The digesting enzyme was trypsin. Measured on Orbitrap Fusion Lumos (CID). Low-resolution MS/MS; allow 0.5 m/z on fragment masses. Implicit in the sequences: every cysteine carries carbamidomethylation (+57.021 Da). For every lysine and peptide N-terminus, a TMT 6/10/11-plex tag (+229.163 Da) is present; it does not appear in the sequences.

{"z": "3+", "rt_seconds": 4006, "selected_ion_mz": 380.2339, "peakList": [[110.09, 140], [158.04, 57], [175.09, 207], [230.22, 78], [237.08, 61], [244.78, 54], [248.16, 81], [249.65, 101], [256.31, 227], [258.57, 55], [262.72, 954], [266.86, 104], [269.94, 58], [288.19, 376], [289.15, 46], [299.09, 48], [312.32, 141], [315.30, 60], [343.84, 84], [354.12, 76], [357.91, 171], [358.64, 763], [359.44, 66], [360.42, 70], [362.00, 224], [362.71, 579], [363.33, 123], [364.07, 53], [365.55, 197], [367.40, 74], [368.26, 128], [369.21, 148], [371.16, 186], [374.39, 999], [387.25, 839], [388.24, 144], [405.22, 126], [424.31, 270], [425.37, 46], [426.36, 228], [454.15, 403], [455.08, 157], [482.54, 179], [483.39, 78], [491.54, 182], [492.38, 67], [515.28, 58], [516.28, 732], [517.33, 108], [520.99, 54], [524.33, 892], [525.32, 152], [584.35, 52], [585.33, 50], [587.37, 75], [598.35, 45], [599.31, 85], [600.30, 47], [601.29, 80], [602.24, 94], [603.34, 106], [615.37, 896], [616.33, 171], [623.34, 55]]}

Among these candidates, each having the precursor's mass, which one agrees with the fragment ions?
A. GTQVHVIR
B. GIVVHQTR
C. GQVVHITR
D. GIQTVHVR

A, peptide GTQVHVIR. A count of matched b and y ions gives 11 for A, 5 for B, 4 for C and 3 for D.

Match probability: 99%
Ion assignments: 175.09 y1; 288.19 y2; 387.25 y3; 524.33 y4; 262.72 y4++; 623.34 y5; 312.32 y5++; 516.28 b3; 615.37 b4; 426.36 b6++; 158.04 y1-NH3; 369.21 y3-H2O; 598.35 b4-NH3; 374.39 precursor-H2O+++; 110.09 imm H; 517.33 b3 isotope; 525.32 y4 isotope; 616.33 b4 isotope